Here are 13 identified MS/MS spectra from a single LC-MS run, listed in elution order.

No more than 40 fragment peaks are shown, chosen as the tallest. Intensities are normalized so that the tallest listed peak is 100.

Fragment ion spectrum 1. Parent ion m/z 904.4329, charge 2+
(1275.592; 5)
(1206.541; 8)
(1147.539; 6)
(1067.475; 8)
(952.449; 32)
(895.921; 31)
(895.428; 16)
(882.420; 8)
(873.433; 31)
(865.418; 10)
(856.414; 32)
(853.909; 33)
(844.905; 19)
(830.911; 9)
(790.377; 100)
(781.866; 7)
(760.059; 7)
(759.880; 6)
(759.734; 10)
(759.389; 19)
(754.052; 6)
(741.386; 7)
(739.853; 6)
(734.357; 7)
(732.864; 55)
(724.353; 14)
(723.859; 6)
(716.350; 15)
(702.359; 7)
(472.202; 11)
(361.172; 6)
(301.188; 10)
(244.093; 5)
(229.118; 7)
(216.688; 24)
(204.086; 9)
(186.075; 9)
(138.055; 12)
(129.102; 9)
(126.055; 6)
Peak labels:
- y7+, 865.418
- y8+, 952.449
- y9+, 1067.475
- y12++, 732.864
- y13++, 790.377
- b2+, 229.118
- b4+, 472.202
- b6+, 741.386
- b7+, 856.414
- b10+, 1147.539
- b11+, 1275.592
- b12++, 716.350
- b14++, 844.905
- y10-NH3+, 1206.541
- y12-H2O++, 723.859
- y13-NH3++, 781.866
- b6-NH3+, 724.353
- p-H2O++, 895.428
- p-NH3++, 895.921
- int(DQ), 244.093
Candidate sequences:
1. IDDQIRDSGFQRQET 0.99
Modifications: none | Calculated mass: 1806.8497 Da | Precursor mass error: +0.9 ppm | Taxon: Hermetia illucens | Stretches of unproven order: I1-D2, I5-R6, G9-F10, Q13-E14

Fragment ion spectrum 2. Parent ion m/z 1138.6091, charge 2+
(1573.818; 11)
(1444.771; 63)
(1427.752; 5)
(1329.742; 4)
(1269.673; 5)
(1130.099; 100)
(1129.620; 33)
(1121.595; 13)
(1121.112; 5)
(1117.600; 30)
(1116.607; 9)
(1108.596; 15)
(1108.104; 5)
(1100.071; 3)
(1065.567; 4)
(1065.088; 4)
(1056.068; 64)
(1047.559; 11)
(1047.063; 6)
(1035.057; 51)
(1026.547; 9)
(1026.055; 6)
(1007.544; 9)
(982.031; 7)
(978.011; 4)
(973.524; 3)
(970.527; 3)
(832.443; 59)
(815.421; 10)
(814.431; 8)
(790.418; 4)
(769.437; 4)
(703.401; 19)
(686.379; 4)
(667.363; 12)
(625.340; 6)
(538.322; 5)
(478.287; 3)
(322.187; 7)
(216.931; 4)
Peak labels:
- y2+, 322.187
- y3+, 478.287
- y5+, 703.401
- y6+, 832.443
- y10+, 1269.673
- y15++, 982.031
- b6+, 769.437
- b8+, 1007.544
- b11+, 1329.742
- b12+, 1444.771
- b13+, 1573.818
- b16++, 978.011
- b17++, 1056.068
- y5-NH3+, 686.379
- y6-H2O+, 814.431
- y6-NH3+, 815.421
- b12-NH3+, 1427.752
- b17-H2O++, 1047.063
- b17-NH3++, 1047.559
- p-NH3++, 1130.099
- int(PQRR), 538.322
Candidate sequences:
1. ALEWIRTHPPKDEPQRRF 0.99
Modifications: none | Calculated mass: 2275.1974 Da | Precursor mass error: +2.7 ppm | Taxon: Hermetia illucens | Stretches of unproven order: A1-E3, W4-R6, T7-H8, P9-K11, P14-Q15

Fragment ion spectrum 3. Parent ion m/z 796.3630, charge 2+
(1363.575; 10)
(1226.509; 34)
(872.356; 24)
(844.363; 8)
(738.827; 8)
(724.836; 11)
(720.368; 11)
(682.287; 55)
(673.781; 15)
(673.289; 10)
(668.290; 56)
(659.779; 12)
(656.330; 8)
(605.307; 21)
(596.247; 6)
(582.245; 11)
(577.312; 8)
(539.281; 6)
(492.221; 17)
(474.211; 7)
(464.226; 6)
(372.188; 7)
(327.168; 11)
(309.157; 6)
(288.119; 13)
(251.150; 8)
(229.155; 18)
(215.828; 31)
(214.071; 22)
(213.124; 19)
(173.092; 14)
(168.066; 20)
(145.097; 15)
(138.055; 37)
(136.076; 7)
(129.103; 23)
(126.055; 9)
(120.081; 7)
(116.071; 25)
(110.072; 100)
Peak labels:
- y1+, 116.071
- y2+, 229.155
- y7+, 720.368
- b2+, 173.092
- b3+, 288.119
- b8+, 872.356
- b12+, 1226.509
- b13+, 1363.575
- b13++, 682.287
- b14++, 738.827
- y6-H2O+, 605.307
- b13-H2O++, 673.289
- b13-NH3++, 673.781
- a2+, 145.097
- a8+, 844.363
- int(HL), 251.150
- int(PEGAH), 492.221
- immonium H, 110.072
- immonium F, 120.081
Candidate sequences:
1. TADENGFHPEGAHLP 0.90
Modifications: none | Calculated mass: 1590.7063 Da | Precursor mass error: +3.2 ppm | Stretches of unproven order: T1-A2, E4-H8, P9-A12

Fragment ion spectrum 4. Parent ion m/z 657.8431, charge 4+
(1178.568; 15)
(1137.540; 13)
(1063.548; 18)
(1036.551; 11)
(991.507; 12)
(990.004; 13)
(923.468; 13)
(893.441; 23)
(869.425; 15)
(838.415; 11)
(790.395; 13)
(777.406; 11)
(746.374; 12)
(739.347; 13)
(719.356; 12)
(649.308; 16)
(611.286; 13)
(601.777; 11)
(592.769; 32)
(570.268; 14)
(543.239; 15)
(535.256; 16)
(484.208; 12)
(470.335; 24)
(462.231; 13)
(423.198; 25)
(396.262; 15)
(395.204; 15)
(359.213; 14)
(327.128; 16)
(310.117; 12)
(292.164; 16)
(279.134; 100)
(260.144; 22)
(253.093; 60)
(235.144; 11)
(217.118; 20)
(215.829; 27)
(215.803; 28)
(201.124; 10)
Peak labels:
- y2+, 279.134
- y5+, 611.286
- y6+, 739.347
- y7+, 838.415
- y11+, 1137.540
- y19++, 990.004
- b2+, 260.144
- b3+, 359.213
- b8+, 923.468
- b9+, 1036.551
Candidate sequences:
1. MKVYKTGDIVDIKGNGAVQKGM[Oxidation]PY 0.90
Modifications: oxidation on M22 | Calculated mass: 2627.3451 Da | Precursor mass error: -0.7 ppm | Taxon: Hermetia illucens | Stretches of unproven order: M1-K2, Y4-K5, T6-D8, V10-K13, G14-A17, K20-M22, P23-Y24
Further peaks fit a co-eluting peptide: HDGIFGNKAEDL, charge 2, m/z 658.32; its peaks: b2+ 253.093, b3+ 310.117, b4+ 423.198, b5+ 570.268, y7+ 746.374, b8+ 869.425, y8+ 893.441, y10+ 1063.548, y11+ 1178.568

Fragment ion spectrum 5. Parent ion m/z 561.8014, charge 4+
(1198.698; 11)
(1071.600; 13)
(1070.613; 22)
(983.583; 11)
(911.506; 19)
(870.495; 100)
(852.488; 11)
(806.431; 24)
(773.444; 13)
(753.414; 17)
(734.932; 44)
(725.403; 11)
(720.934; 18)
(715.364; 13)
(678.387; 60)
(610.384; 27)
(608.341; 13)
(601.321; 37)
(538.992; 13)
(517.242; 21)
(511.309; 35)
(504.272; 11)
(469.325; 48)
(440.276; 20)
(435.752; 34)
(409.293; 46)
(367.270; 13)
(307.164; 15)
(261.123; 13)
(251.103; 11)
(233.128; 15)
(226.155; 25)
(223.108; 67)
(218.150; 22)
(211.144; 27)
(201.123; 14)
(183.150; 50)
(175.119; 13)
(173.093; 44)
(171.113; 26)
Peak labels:
- y1+, 175.119
- y3+, 440.276
- y4+, 511.309
- y5+, 610.384
- y6+, 773.444
- y7+, 870.495
- y7++, 435.752
- y8+, 983.583
- y9+, 1070.613
- y10+, 1198.698
- y13++, 806.431
- y15++, 911.506
- b2+, 173.093
Candidate sequences:
1. TASYPIYSYKSIPYVAHKR 0.99
Modifications: none | Calculated mass: 2243.1739 Da | Precursor mass error: +1.2 ppm | Taxon: Hermetia illucens | Stretches of unproven order: T1-A2, S3-Y4, P5-I6, Y7-Y9, H17-K18

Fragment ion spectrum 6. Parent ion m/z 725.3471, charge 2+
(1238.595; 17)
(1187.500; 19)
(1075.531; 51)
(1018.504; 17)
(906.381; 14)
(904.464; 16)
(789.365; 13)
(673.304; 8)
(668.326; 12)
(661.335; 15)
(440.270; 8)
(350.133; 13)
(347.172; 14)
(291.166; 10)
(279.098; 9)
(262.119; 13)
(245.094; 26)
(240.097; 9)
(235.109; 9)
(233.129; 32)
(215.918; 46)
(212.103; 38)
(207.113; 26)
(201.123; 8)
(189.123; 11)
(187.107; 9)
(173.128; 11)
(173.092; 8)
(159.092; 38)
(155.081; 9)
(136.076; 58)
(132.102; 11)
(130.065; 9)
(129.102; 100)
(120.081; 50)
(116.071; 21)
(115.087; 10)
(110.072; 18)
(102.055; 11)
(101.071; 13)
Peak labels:
- y1+, 132.102
- y2+, 189.123
- y7+, 661.335
- y9+, 904.464
- y10+, 1018.504
- y11+, 1075.531
- y12+, 1238.595
- y13++, 668.326
- b3+, 212.103
- b8+, 789.365
- int(FGG), 262.119
- immonium F, 120.081
- immonium Y, 136.076
Candidate sequences:
1. GGPYGNSRPNFGGGL 0.99
Modifications: none | Calculated mass: 1448.6797 Da | Precursor mass error: -0.0 ppm | Stretches of unproven order: S7-R8, P9-G13

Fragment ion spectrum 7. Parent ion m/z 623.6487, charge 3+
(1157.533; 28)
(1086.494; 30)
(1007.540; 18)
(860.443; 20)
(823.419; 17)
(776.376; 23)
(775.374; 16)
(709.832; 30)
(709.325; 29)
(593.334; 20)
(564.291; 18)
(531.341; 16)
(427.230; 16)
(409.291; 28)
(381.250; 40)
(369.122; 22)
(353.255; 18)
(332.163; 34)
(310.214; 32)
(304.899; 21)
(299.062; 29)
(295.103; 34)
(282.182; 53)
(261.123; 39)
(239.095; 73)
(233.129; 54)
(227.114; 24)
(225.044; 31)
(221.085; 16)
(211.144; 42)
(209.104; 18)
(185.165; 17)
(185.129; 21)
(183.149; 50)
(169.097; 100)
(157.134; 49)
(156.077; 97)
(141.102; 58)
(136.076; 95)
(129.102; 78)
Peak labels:
- y1+, 156.077
- y2+, 227.114
- y4+, 427.230
- y5+, 564.291
- y10+, 1086.494
- y11+, 1157.533
- y13++, 709.325
- b2+, 169.097
- b3+, 282.182
- b4+, 381.250
- y2-H2O+, 209.104
- a2+, 141.102
- a4+, 353.255
- int(IA-CO), 157.134
- int(PI-CO), 183.149
- int(IA), 185.129
- int(PI), 211.144
- int(PY-CO), 233.129
- int(PY), 261.123
- int(PIV), 310.214
- int(APY), 332.163
- immonium Y, 136.076
- y13++ isotope, 709.832
Candidate sequences:
1. APIVAPYASSYNAHSIAH 0.99
Modifications: none | Calculated mass: 1867.9217 Da | Precursor mass error: +1.4 ppm | Taxon: Hermetia illucens | Stretches of unproven order: A1-P2, P6-Y7, S9-A13, S15-I16

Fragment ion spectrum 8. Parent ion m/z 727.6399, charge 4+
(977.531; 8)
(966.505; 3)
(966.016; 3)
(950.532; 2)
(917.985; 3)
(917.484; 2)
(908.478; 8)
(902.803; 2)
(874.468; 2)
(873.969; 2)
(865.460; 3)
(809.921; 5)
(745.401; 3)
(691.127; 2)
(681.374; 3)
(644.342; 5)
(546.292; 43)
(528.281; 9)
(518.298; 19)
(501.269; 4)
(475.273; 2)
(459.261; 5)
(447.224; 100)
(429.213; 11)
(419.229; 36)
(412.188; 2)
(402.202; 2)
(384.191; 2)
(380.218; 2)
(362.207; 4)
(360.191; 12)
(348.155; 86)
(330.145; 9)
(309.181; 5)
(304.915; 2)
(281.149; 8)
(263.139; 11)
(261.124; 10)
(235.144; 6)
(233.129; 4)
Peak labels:
- y11++, 681.374
- y12++, 745.401
- y13++, 809.921
- y14++, 873.969
- y15++, 917.484
- y16++, 966.016
- y16+++, 644.342
- y21+++, 865.460
- y22+++, 908.478
- b8+, 977.531
- y14++ isotope, 874.468
- y15++ isotope, 917.985
Candidate sequences:
1. AIEWIRAHPSKEQYVEQVAPPRRF 0.90
Modifications: none | Calculated mass: 2906.5304 Da | Precursor mass error: +0.0 ppm | Taxon: Hermetia illucens | Stretches of unproven order: A1-I2, W4-H8, Y14-F24

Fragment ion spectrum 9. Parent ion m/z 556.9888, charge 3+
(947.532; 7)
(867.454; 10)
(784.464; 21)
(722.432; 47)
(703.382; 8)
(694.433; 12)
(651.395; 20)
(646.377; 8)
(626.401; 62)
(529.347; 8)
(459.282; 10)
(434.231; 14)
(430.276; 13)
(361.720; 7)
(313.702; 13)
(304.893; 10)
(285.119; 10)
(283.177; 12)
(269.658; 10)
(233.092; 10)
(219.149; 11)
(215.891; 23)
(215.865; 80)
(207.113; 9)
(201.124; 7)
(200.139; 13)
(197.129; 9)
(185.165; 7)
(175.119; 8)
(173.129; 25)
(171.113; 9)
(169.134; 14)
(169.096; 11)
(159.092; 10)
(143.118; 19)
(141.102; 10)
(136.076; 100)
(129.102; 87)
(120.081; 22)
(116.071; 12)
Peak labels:
- y1+, 175.119
- y4+, 430.276
- y5+, 529.347
- y6+, 626.401
- y6++, 313.702
- y8+, 784.464
- y9+, 947.532
- b6++, 269.658
- b7+, 651.395
- b8+, 722.432
- b8++, 361.720
- a8+, 694.433
- immonium Y, 136.076
Candidate sequences:
1. AARAAPLAYSAPVLAAR 0.99
Modifications: none | Calculated mass: 1667.9471 Da | Precursor mass error: -1.5 ppm | Taxon: Hermetia illucens | Stretches of unproven order: A1-P6, S10-A11, L14-A16

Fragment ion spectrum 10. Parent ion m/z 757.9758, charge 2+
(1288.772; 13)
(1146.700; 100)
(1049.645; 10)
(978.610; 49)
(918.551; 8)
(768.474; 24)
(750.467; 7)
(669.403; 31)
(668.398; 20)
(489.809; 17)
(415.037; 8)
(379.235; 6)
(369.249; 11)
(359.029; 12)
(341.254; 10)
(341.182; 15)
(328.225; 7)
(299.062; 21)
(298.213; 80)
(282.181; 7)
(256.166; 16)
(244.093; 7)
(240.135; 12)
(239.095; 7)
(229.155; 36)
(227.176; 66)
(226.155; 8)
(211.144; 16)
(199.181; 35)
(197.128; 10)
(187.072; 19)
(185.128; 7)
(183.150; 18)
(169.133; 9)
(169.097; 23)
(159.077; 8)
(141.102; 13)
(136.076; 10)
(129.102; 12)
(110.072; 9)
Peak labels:
- y2+, 229.155
- y7+, 669.403
- y8+, 768.474
- y10+, 978.610
- y10++, 489.809
- y11+, 1049.645
- y12+, 1146.700
- y14+, 1288.772
- b2+, 227.176
- b3+, 298.213
- b4+, 369.249
- y2-H2O+, 211.144
- y3-H2O+, 282.181
- a2+, 199.181
- a4+, 341.254
- int(AP-CO), 141.102
- int(AP), 169.097
- int(LA), 185.128
- int(AAP), 240.135
- int(LAA), 256.166
- int(PAPI), 379.235
Candidate sequences:
1. LLAAPAPIVAARAAPL 0.99
Modifications: none | Calculated mass: 1513.9344 Da | Precursor mass error: +1.7 ppm | Taxon: Hermetia illucens | Stretches of unproven order: P7-I8, A10-A14, P15-L16

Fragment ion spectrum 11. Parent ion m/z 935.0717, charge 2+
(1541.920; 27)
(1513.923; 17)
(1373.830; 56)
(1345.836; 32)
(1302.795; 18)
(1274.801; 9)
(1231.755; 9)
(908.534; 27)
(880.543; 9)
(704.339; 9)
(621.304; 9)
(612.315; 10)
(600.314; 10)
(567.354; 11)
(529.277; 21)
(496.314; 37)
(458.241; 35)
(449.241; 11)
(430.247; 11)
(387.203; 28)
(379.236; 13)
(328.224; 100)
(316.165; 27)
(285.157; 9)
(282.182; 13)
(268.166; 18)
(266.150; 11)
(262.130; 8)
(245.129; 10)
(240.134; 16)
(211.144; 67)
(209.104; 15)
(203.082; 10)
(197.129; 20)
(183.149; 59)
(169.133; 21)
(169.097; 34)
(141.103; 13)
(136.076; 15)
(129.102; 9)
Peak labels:
- y3+, 328.224
- y5+, 496.314
- y6+, 567.354
- b10+, 908.534
- b13+, 1231.755
- b14+, 1302.795
- b15+, 1373.830
- b17+, 1541.920
- a10+, 880.543
- a14+, 1274.801
- a15+, 1345.836
- a17+, 1513.923
- int(AAP), 240.134
- int(PAP), 266.150
- int(APV), 268.166
- int(APL), 282.182
- int(PAPI), 379.236
Candidate sequences:
1. SAPVLAARAAPLLAAPAPIV 0.90
Modifications: none | Calculated mass: 1868.1248 Da | Precursor mass error: +2.2 ppm | Taxon: Hermetia illucens | Stretches of unproven order: S1-A10, P11-L13, P16-A17, P18-V20

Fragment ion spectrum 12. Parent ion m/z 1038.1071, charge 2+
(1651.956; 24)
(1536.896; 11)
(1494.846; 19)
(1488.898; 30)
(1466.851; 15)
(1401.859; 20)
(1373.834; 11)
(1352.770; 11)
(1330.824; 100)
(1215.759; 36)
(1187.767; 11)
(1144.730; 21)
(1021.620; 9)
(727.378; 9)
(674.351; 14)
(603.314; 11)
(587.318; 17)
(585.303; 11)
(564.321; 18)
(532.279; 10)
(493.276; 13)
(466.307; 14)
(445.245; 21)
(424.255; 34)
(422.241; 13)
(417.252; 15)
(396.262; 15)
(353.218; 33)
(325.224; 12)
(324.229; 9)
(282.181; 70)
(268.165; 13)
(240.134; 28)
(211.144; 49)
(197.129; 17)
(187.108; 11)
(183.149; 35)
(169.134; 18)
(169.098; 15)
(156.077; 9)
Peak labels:
- y2+, 187.108
- y11+, 1021.620
- y14+, 1330.824
- y15+, 1401.859
- y16+, 1488.898
- y17+, 1651.956
- b3+, 240.134
- b4+, 353.218
- b5+, 424.255
- b6+, 587.318
- b7+, 674.351
- b14+, 1352.770
- b16+, 1494.846
- y2-H2O+, 169.098
- b8-H2O+, 727.378
- a4+, 325.224
- a5+, 396.262
- a16+, 1466.851
- int(PV-CO), 169.134
- int(PL-CO), 183.149
- int(PV), 197.129
- int(PL), 211.144
- int(APV), 268.165
- int(APL), 282.181
- int(PLL), 324.229
- int(PLAY), 445.245
- int(PLLAA), 466.307
- int(PLAYS), 532.279
- int(PLAYSA), 603.314
Candidate sequences:
1. AAPLAYSAPVLAARAAPLLAAP 0.90
Modifications: none | Calculated mass: 2074.1939 Da | Precursor mass error: +2.8 ppm | Taxon: Hermetia illucens | Stretches of unproven order: A1-P3, P9-L11, A12-R14, P17-A20, A21-P22

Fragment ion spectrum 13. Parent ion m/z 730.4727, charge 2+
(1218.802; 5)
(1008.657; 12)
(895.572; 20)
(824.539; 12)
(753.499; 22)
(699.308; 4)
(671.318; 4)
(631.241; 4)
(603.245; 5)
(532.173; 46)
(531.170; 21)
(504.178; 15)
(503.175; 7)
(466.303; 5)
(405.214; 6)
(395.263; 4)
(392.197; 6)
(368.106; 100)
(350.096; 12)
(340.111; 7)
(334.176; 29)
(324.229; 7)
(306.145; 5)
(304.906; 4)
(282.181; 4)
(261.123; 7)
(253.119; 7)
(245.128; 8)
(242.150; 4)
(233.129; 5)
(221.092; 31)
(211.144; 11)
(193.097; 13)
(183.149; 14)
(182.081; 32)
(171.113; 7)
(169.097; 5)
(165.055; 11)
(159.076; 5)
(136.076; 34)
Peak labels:
- y7+, 753.499
- y8+, 824.539
- y9+, 895.572
- y10+, 1008.657
- y12+, 1218.802
- b2+, 171.113
- b3+, 242.150
Candidate sequences:
1. VAAPILAAPAARLLL 0.90
Modifications: none | Calculated mass: 1458.9286 Da | Precursor mass error: +1.5 ppm | Taxon: Hermetia illucens | Stretches of unproven order: V1-A2, P4-I5, P9-L15

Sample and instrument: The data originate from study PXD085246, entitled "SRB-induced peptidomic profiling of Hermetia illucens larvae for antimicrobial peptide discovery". Biological source: Hermetia illucens. The sample: material: whole larvae; time: fifth-instar larvae, 24 h after challenge; treatment: untreated control; extract: 8 M urea lysate, ultrafiltration filtrate (peptides). These peptides were analyzed without prior protease digestion. Instrument: Q Exactive HF-X (fragmentation by HCD).